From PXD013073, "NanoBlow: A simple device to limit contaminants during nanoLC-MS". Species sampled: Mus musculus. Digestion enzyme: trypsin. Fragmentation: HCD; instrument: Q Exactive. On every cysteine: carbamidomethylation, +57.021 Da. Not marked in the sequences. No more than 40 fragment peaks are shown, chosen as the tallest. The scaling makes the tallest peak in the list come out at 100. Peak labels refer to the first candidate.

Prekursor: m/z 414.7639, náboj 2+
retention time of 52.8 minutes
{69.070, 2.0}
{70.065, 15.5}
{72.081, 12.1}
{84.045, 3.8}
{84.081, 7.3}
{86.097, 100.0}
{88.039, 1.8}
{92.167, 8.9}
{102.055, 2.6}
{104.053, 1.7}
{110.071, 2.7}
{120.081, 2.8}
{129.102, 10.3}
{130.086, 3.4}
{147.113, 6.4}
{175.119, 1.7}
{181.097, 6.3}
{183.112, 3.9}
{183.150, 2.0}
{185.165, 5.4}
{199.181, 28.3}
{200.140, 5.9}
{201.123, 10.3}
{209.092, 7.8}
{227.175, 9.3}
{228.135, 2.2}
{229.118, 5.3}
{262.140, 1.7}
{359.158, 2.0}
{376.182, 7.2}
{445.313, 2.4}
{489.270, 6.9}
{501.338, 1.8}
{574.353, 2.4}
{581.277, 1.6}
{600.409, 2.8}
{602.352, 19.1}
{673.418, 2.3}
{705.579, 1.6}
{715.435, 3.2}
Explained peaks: 147.113 y1; 262.140 y2; 376.182 y3; 489.270 y4; 602.352 y5; 715.435 y6; 227.175 b2; 129.102 y1-H2O; 130.086 y1-NH3; 359.158 y3-NH3; 199.181 a2; 200.140 int LN-CO; 228.135 int LN; 84.081 K-NH3 immonium; 86.097 L/I immonium; 88.039 D immonium
Match: LLLLNDK
P(correct): 0.99
Chemical formula: C38H69N9O11
Calculated monoisotopic mass: 827.5117 Da
Precursor error: +1.9 ppm
Intensity explained: 66%
Backbone bonds with an ion: 6 of 6
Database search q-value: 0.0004
Measured neutral mass: 827.513 Da
Stretches of unproven order: none